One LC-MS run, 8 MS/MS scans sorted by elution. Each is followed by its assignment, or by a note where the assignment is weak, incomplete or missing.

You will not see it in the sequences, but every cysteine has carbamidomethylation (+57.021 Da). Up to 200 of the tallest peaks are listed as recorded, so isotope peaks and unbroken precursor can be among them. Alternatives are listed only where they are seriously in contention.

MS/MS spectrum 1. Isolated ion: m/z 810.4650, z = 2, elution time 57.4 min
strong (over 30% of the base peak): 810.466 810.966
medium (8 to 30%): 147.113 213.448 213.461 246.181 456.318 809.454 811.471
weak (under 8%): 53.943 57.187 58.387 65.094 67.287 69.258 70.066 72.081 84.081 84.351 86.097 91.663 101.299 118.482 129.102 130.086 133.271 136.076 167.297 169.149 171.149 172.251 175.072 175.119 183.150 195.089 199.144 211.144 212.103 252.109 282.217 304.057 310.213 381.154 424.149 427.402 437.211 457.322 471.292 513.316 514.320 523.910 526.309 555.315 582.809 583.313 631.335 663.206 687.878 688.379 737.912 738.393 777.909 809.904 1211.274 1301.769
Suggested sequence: AIGQRPDAGGQLPLVK
Estimated probability: 0.90
Theoretical neutral mass: 1618.9155 Da | Bond coverage: 6 of 15 | From protein: Alpha-mannosidase (CNAG_00696, J9VMA8) | Species: Cryptococcus neoformans | Stretches of unproven order: A1-R5, P6-D7, A8-L12
Peaks accounted for: 147.11 y1 +K | 246.18 y2 +V | 456.32 y4 +PL | 526.31 b5 | 738.39 b7 +PD | 582.81 b12^2 | 631.34 b13^2 +P | 687.88 b14^2 +L | 129.10 y1-H2O | 130.09 y1-NH3 | 810.47 p^2 | 310.21 int. PLV | 70.07 P immonium | 72.08 V immonium | 84.08 K-NH3 immonium | 86.10 L/I immonium | 457.32 y4 iso1 | 583.31 b12^2 iso1 | 688.38 b14^2 iso1 | 810.97 p^2 iso1 | 811.47 p^2 iso2

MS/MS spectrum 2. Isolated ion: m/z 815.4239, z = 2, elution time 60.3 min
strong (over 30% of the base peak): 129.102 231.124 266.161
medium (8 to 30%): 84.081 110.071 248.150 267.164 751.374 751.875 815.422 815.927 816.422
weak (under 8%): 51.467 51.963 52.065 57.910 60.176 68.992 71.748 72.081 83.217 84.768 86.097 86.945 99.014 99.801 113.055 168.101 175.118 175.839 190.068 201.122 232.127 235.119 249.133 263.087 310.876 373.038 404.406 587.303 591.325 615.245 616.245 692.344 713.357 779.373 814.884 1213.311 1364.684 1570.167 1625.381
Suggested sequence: KHPEVFLSSGIMER
Estimated probability: 0.90
Theoretical neutral mass: 1628.8345 Da | Bond coverage: 6 of 13 | Stretches of unproven order: P3-V5, F6-L7, S9-E13
Peaks accounted for: 175.12 y1 +R | 692.34 y6 | 779.37 y7 +S | 1364.68 y12 | 751.37 y13^2 +H | 266.16 b2 +KH | 591.33 b5 +PEV | 248.15 b2-H2O | 249.13 b2-NH3 | 815.42 p^2 | 201.12 int. LS | 235.12 int. HP | 72.08 V immonium | 84.08 K-NH3 immonium | 86.10 L/I immonium | 110.07 H immonium | 267.16 b2 iso1 | 751.88 y13^2 iso1 | 815.93 p^2 iso1 | 816.42 p^2 iso2

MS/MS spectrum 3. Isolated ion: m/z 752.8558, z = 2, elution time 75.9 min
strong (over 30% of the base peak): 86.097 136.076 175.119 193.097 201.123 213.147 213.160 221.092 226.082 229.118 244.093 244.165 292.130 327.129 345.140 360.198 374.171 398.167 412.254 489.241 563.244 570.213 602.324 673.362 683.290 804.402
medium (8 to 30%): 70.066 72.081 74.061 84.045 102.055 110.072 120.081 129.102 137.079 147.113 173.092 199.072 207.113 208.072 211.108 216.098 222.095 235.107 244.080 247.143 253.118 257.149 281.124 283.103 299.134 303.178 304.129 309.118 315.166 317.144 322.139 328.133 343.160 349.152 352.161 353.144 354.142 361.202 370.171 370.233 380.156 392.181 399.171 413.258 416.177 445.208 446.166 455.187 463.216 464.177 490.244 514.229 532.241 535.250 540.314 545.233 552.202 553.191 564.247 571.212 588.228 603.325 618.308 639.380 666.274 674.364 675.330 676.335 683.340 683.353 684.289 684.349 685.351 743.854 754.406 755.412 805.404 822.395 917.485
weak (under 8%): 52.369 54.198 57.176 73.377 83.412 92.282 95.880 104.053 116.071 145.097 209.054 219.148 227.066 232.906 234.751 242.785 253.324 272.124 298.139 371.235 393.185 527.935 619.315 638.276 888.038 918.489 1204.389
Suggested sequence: ENTAGDLMALEGQR
Estimated probability: 0.99
Theoretical neutral mass: 1503.6988 Da | Bond coverage: 11 of 13 | From protein: Presequence protease, mitochondrial (CNAG_01339, J9VMX9) | Species: Cryptococcus neoformans | Stretches of unproven order: E1-N2, G5-D6
Peaks accounted for: 175.12 y1 +R | 303.18 y2 +Q | 360.20 y3 +G | 489.24 y4 +E | 602.32 y5 +L | 673.36 y6 +A | 804.40 y7 +M | 917.49 y8 +L | 244.09 b2 +EN | 345.14 b3 +T | 416.18 b4 +A | 588.23 b6 +GD | 226.08 b2-H2O | 227.07 b2-NH3 | 327.13 b3-H2O | 398.17 b4-H2O | 455.19 b5-H2O | 570.21 b6-H2O | 102.06 a1 | 216.10 a2 | 317.14 a3 | 743.85 p-H2O^2 | 145.10 int. TA-CO | 173.09 int. TA | 201.12 int. DL-CO | 229.12 int. DL | 445.21 int. MALE | 74.06 T immonium | 84.05 E-H2O immonium | 86.10 L/I immonium | 104.05 M immonium | 328.13 b3-H2O iso1 | 361.20 y3 iso1 | 399.17 b4-H2O iso1 | 490.24 y4 iso1 | 571.21 b6-H2O iso1 | 603.33 y5 iso1 | 674.36 y6 iso1 | 805.40 y7 iso1 | 918.49 y8 iso1
Probable co-eluting peptide: GYAGDVWDVQPAPK, charge 2, m/z 751.86; its peaks: 147.11 y1 | 221.09 b2 | 244.17 y2 | 292.13 b3 | 349.15 b4 | 412.25 y4 | 464.18 b5 | 540.31 y5 | 563.24 b6 | 639.38 y6 | 754.41 y7

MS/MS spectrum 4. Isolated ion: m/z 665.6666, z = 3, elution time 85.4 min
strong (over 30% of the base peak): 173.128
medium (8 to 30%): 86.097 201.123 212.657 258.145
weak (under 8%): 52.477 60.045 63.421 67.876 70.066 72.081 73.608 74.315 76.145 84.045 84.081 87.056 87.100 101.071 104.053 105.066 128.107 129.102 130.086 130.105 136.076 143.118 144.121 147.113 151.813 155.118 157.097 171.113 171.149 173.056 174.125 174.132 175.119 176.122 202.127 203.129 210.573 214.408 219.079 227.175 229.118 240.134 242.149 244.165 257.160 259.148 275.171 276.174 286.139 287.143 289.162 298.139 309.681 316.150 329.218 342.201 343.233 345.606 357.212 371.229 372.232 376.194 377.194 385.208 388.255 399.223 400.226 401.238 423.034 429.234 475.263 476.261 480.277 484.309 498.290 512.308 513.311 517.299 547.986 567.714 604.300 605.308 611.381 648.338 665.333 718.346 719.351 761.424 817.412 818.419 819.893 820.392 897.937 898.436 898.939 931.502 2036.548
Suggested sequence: SIGVSNFREEDLMELQK
Estimated probability: 0.99
Theoretical neutral mass: 1993.9779 Da | Bond coverage: 10 of 16 | From protein: Aldose reductase (CNAG_05521, J9VWX4) | Species: Cryptococcus neoformans | Stretches of unproven order: S1-I2, S5-N6, F7-D11
Peaks accounted for: 147.11 y1 +K | 275.17 y2 +Q | 388.26 y3 +L | 517.30 y4 +E | 648.34 y5 +M | 761.42 y6 +L | 719.35 y11^2 | 819.89 y13^2 +SN | 897.94 y15^2 +GV | 201.12 b2 +SI | 258.15 b3 +G | 357.21 b4 +V | 129.10 y1-H2O | 130.09 y1-NH3 | 257.16 y2-H2O | 371.23 y3-NH3 | 240.13 b3-H2O | 60.05 a1 | 173.13 a2 | 329.22 a4 | 143.12 int. IG-CO | 157.10 int. GV | 171.11 int. IG | 229.12 int. DL | 242.15 int. LQ | 72.08 V immonium | 84.05 E-H2O immonium | 84.08 K-NH3 immonium | 86.10 L/I immonium | 87.06 N immonium | 101.07 Q immonium | 104.05 M immonium | 87.10 L/I immonium iso1 | 130.11 y1-H2O iso1 | 144.12 int. IG-CO iso1 | 174.13 a2 iso1 | 202.13 b2 iso1 | 203.13 b2 iso2 | 259.15 b3 iso1 | 276.17 y2 iso1 | 372.23 y3-NH3 iso1 | 820.39 y13^2 iso1 | 898.44 y15^2 iso1 | 898.94 y15^2 iso2

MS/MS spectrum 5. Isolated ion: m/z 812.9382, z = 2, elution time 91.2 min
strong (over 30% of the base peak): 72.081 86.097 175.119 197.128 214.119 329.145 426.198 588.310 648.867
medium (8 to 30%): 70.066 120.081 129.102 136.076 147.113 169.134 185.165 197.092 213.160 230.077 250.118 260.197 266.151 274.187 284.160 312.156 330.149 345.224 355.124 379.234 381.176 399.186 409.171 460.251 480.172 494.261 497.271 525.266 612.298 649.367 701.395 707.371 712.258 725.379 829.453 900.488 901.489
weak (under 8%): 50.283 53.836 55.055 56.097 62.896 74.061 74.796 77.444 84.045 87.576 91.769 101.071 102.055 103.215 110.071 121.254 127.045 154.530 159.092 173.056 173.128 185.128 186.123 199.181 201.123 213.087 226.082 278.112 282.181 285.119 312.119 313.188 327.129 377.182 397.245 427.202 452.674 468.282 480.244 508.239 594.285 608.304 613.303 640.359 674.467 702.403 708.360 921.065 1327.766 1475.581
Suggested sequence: VNDPVSIAQLQDAVR
Estimated probability: 0.99
Theoretical neutral mass: 1623.8580 Da | Bond coverage: 13 of 14 | From protein: Glutamate synthase [NADH] (CNAG_04862, J9VXJ9) | Species: Cryptococcus neoformans | Stretches of unproven order: V1-N2
Peaks accounted for: 175.12 y1 +R | 274.19 y2 +V | 345.22 y3 +A | 460.25 y4 +D | 588.31 y5 +Q | 701.40 y6 +L | 829.45 y7 +Q | 900.49 y8 +A | 648.87 y12^2 | 214.12 b2 +VN | 329.15 b3 +D | 426.20 b4 +P | 525.27 b5 +V | 612.30 b6 +S | 725.38 b7 +I | 640.36 y12-NH3^2 | 197.09 b2-NH3 | 312.12 b3-NH3 | 409.17 b4-NH3 | 508.24 b5-NH3 | 594.29 b6-H2O | 707.37 b7-H2O | 708.36 b7-NH3 | 186.12 a2 | 497.27 a5 | 169.13 int. PV-CO | 173.13 int. SI-CO | 185.13 int. IA | 197.13 int. PV | 201.12 int. SI | 213.09 int. DP | 230.08 int. ND | 266.15 int. PVS-H2O | 284.16 int. PVS | 312.16 int. DPV | 313.19 int. IAQ | 327.13 int. NDP | 397.25 int. PVSI | 399.19 int. DPVS | 468.28 int. PVSIA | 70.07 P immonium | 72.08 V immonium | 84.05 Q-NH3 immonium | 86.10 L/I immonium | 101.07 Q immonium | 330.15 b3 iso1 | 427.20 b4 iso1 | 613.30 b6 iso1 | 649.37 y12^2 iso1 | 702.40 y6 iso1 | 901.49 y8 iso1

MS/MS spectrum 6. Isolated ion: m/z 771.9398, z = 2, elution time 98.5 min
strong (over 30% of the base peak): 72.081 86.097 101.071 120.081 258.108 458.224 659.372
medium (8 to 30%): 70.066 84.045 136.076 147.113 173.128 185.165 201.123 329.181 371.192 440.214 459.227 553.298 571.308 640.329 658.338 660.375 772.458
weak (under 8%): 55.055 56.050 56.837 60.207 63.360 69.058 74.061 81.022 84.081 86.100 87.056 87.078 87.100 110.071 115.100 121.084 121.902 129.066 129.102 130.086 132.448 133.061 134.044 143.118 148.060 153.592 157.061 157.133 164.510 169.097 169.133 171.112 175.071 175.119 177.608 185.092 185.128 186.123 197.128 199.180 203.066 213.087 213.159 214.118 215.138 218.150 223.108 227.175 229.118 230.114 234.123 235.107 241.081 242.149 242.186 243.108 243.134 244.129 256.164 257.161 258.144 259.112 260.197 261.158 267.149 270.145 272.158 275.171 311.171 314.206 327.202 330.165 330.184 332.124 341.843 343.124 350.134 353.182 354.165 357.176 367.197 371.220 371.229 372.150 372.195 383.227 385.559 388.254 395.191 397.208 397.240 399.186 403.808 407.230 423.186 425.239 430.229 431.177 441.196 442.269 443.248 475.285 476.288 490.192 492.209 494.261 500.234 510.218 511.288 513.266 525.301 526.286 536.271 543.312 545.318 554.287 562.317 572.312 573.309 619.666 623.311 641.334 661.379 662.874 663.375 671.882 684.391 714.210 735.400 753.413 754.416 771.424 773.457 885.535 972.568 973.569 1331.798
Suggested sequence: SLQEISLLPSSLQK
Estimated probability: 0.99
Theoretical neutral mass: 1541.8665 Da | Bond coverage: 11 of 13 | From protein: Mannose-6-phosphate isomerase (CNAG_04744, J9W0C1) | Species: Cryptococcus neoformans | Stretches of unproven order: S1-L2
Peaks accounted for: 147.11 y1 +K | 275.17 y2 +Q | 388.25 y3 +L | 475.29 y4 +S | 562.32 y5 +S | 659.37 y6 +P | 885.54 y8 +LL | 972.57 y9 +S | 671.88 y12^2 +QEI | 201.12 b2 +SL | 329.18 b3 +Q | 458.22 b4 +E | 571.31 b5 +I | 658.34 b6 +S | 129.10 y1-H2O | 130.09 y1-NH3 | 257.16 y2-H2O | 258.14 y2-NH3 | 371.23 y3-NH3 | 662.87 y12-H2O^2 | 311.17 b3-H2O | 440.21 b4-H2O | 441.20 b4-NH3 | 553.30 b5-H2O | 554.29 b5-NH3 | 640.33 b6-H2O | 753.41 b7-H2O | 173.13 a2 | 430.23 a4 | 543.31 a5 | 157.06 int. SS-H2O | 175.07 int. SS | 185.09 int. PS | 199.18 int. LL-CO | 215.14 int. EI-CO | 227.18 int. LL | 230.11 int. QE-CO | 242.15 int. LQ | 243.13 int. EI | 258.11 int. QE | 314.21 int. ISL | 330.17 int. EIS | 353.18 int. LQE-H2O | 371.19 int. LQE | 443.25 int. EISL | 513.27 int. PSSLQ | 70.07 P immonium | 84.05 E-H2O immonium | 84.08 K-NH3 immonium | 86.10 L/I immonium | 101.07 Q immonium | 259.11 int. QE iso1 | 330.18 b3 iso1 | 459.23 b4 iso1 | 476.29 y4 iso1 | 572.31 b5 iso1 | 641.33 b6-H2O iso1 | 660.38 y6 iso1 | 661.38 y6 iso2 | 663.38 y12-H2O^2 iso1 | 754.42 b7-H2O iso1 | 973.57 y9 iso1

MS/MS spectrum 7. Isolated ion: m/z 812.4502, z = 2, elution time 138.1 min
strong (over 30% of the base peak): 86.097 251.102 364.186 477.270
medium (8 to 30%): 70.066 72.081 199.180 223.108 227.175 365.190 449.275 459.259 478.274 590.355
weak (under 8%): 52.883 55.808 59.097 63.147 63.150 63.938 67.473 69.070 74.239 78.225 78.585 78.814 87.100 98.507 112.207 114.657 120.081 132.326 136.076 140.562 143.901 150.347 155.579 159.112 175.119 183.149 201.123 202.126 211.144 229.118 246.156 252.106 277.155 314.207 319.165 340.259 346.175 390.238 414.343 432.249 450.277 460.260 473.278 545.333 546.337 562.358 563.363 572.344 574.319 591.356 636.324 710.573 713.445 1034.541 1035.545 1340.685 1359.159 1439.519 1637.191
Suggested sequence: SYIILPSTIWGFAR
Estimated probability: 0.99
Theoretical neutral mass: 1622.8821 Da | Bond coverage: 7 of 13 | From protein: NAD dependent epimerase/dehydratase (CNAG_02673, J9VN50) | Species: Cryptococcus neoformans | Stretches of unproven order: S1-Y2, P6-I9, W10-F12
Peaks accounted for: 175.12 y1 +R | 246.16 y2 +A | 636.32 y5 +WGF | 1034.54 y9 | 574.32 y10^2 +L | 251.10 b2 +SY | 364.19 b3 +I | 477.27 b4 +I | 590.36 b5 +L | 346.18 b3-H2O | 459.26 b4-H2O | 572.34 b5-H2O | 223.11 a2 | 449.28 a4 | 562.36 a5 | 183.15 int. LP-CO | 199.18 int. II-CO | 211.14 int. LP | 227.18 int. II | 277.16 int. YI | 340.26 int. IIL | 390.24 int. YII | 70.07 P immonium | 86.10 L/I immonium | 120.08 F immonium | 136.08 Y immonium | 87.10 L/I immonium iso1 | 252.11 b2 iso1 | 365.19 b3 iso1 | 450.28 a4 iso1 | 460.26 b4-H2O iso1 | 478.27 b4 iso1 | 563.36 a5 iso1 | 591.36 b5 iso1 | 1035.55 y9 iso1

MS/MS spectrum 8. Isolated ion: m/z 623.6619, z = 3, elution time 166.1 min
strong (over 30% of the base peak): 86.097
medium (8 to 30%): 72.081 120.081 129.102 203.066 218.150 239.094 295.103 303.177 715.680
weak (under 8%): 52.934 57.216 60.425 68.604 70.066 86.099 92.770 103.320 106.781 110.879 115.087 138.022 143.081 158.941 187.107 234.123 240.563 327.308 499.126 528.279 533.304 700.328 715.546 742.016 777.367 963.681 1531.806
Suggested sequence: AAETADLILAISGDYFAK
Estimated probability: 0.60
Peaks accounted for: 218.15 y2 +AK | 528.28 y4 +YF | 700.33 y6 +GD | 143.08 b2 +AA | 129.10 y1-H2O | 115.09 a2 | 86.10 L/I immonium | 120.08 F immonium

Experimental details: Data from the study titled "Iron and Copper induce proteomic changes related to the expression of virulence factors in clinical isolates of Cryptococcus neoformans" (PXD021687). Sample from Cryptococcus neoformans VNI. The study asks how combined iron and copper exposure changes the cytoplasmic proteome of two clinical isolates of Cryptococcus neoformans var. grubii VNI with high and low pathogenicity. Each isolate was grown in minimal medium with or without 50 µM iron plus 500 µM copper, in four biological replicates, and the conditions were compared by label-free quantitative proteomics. Conditions of this sample: strain: clinical isolate 2807 (VNI); material: cytoplasmic protein extract of yeast cells; medium: minimal medium. Protease: trypsin. Data were collected on Q Exactive HF.